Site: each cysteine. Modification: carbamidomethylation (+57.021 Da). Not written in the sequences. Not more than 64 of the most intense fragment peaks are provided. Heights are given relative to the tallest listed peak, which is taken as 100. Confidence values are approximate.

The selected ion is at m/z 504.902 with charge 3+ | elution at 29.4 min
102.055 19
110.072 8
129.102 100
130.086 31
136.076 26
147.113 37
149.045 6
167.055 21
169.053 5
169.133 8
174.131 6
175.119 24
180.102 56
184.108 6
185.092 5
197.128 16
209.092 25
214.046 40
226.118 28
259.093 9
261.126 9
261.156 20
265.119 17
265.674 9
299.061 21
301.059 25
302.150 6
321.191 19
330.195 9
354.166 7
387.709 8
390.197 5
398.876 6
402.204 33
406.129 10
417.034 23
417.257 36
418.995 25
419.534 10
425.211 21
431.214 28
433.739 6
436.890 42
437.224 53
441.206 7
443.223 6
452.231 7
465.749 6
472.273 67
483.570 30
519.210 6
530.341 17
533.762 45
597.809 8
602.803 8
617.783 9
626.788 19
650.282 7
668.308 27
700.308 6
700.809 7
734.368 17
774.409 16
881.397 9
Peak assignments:
129.102	y1-H2O
147.113	y1
130.086	y1-NH3
483.570	prec-CH4SO+++
668.308	y11-CH4SO++
261.156	y2
102.055	imm E
626.788	y10++
734.368	y6
197.128	b2-CH4SO
617.783	y10-H2O++
881.397	y7
261.126	b2
700.809	y11++ M+1
441.206	y7++
700.308	y11++
519.210	b4
390.197	y3
Peptide: LM[Oxidation]EEIM[Oxidation]SEKENK (0.90)
Cleavages seen: 8 of 11
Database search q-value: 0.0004
Protein match: Probable ATP-dependent RNA helicase DDX5 (Ddx5, Q61656)
Residues: 332-343
Protein's organism: Mus musculus
Precursor neutral mass: 1511.684 Da
Residues the ladder does not order: S7-K9

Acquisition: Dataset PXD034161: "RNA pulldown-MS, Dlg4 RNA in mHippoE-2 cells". Organism(s): Mus musculus. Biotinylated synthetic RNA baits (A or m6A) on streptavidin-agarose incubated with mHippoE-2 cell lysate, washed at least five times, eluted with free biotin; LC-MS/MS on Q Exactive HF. The sample: strain: mHippoE-2; material: hippocampal cell line lysate; extract: RNA pulldown, streptavidin-agarose, biotin elution. Digestion protease: trypsin. The data come from Q Exactive HF.